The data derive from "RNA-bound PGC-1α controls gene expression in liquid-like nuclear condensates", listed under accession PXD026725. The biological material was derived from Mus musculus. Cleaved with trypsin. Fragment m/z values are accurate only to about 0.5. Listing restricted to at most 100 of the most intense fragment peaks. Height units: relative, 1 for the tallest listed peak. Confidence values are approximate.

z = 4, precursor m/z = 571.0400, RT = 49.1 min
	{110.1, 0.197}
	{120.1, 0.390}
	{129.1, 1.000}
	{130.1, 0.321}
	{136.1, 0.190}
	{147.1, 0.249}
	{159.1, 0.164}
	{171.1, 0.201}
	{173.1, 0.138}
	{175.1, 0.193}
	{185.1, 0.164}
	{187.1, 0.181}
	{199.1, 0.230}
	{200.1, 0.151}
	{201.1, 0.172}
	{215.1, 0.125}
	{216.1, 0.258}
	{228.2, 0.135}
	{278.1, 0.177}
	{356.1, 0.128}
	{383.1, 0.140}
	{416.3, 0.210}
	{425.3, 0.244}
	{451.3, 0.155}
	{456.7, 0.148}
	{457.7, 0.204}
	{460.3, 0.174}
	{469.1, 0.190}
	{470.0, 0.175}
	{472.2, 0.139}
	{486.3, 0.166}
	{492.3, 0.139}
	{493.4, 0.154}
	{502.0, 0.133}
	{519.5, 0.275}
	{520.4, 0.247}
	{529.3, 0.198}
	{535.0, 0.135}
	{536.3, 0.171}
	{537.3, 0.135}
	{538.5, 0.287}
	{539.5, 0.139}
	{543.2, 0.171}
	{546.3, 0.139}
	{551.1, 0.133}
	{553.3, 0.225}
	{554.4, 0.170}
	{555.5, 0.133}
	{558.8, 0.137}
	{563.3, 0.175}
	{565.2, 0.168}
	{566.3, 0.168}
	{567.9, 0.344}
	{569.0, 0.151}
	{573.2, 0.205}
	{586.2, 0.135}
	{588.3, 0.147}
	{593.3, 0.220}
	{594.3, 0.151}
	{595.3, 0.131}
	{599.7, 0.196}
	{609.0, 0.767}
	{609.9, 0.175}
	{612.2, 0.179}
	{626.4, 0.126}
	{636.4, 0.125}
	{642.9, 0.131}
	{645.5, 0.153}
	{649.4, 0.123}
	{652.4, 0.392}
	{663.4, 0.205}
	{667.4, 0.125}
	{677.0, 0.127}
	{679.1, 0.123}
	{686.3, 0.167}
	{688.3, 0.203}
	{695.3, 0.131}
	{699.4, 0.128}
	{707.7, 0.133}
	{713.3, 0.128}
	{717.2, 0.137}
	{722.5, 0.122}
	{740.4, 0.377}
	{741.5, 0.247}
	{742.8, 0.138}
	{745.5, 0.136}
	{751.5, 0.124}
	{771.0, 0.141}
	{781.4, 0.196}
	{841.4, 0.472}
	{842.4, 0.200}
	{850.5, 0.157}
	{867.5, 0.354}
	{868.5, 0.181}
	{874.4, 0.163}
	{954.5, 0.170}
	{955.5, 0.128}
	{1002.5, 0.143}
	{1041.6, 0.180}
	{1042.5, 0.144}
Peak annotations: 147.1 -> y1 +K, 278.1 -> y2 +M, 425.3 -> y3 +F, 652.4 -> y5 +NL, 867.5 -> y7 +SQ, 216.1 -> b2 +SK, 416.3 -> b4 +AE, 529.3 -> b5 +L, 745.5 -> b7 +SE, 874.4 -> b8 +E, 609.0 -> b11²⁺ +KVD, 751.5 -> b14²⁺ +PTS, 129.1 -> y1-H2O, 850.5 -> y7-NH3, 199.1 -> b2-NH3, 1002.5 -> b18²⁺ or b9, 120.1 -> imm. F, 868.5 -> y7 13C
Ranked matches:
- SKAELSEEKVDPTSQNLFMK (prob. 99%)
Precursor error: +0.1 ppm
Bonds covered: 12 of 19
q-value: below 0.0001
Protein match: SH3 and PX domain-containing protein 2B (Sh3pxd2b, A2AAY5)
Organism: Mus musculus
Residues the ladder does not order: S1-K2, A3-E4, S6-E7, K9-D11, P12-T13, N16-L17